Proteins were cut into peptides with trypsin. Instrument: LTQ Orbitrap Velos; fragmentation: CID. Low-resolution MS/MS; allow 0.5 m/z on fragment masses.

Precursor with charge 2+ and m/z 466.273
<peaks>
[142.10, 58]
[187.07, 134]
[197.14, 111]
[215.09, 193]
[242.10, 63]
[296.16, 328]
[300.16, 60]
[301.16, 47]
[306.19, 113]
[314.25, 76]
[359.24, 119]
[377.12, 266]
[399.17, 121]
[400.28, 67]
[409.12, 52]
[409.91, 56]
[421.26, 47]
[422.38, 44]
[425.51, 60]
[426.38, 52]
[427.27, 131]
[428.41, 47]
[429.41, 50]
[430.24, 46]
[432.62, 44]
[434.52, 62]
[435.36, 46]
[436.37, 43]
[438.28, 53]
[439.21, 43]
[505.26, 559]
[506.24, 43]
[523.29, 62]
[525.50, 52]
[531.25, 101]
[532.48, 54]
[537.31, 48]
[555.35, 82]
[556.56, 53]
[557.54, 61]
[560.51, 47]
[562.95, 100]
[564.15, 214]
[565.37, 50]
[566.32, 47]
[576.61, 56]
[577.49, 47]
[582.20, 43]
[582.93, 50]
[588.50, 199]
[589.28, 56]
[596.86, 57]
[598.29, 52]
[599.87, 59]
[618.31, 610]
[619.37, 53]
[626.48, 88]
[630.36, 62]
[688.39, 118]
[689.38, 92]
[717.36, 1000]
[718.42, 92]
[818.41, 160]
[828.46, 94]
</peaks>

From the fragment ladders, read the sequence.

Taking the precursor at m/z 466.273 with its charge of 2+, we get a neutral mass of 930.531 Da.

y series, read from the C-terminus, starting from water plus a proton (19.018):
y2 306.19: +287.17 = possibly M + R, or T + W (order not shown)
y3 377.12: +70.93 = A
y4 505.26: +128.14 = K/Q
y5 618.31: +113.05 = L/I
y6 717.36: +99.05 = V
y7 818.41: +101.05 = T
Interval from the last y ion to the full peptide (MH+): 113.13 = L/I

b-ion ladder, read starting at the N-terminus, from a single proton (1.007):
b2 215.09: +214.08 = possibly D + V, or L/I + T (order not shown)
b3 314.25: +99.16 = V
b4 427.27: +113.02 = L/I
b5 555.35: +128.08 = K/Q
b6 626.48: +71.13 = A
Step from the final b ion to the whole peptide (MH+ - H2O): 287.05 = possibly M + R, or T + W (order not shown)

These singly charged ions give only part of the sequence: LTVL(K/Q)A<287.17>. Leu and Ile weigh the same, so both are written L.

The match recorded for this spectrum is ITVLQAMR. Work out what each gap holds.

The gap of 287.17 is MR, calculated 287.142.
The peptide's calculated mass is 930.532 Da.

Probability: 99%
Peak assignments: a2+ (187.07); b2-H2O+ (197.14); b2+ (215.09); b3-H2O+ (296.16); y2+ (306.19); b3+ (314.25); y6++ or y3-H2O+ (359.24); y3+ (377.12); b4+ (427.27); b4+ isotope (428.41); y4+ (505.26); y4+ isotope (506.24); b5-H2O+ (537.31); b5+ (555.35); y5+ (618.31); y5+ isotope (619.37); b6+ (626.48); y6+ (717.36); y6+ isotope (718.42); y7+ (818.41)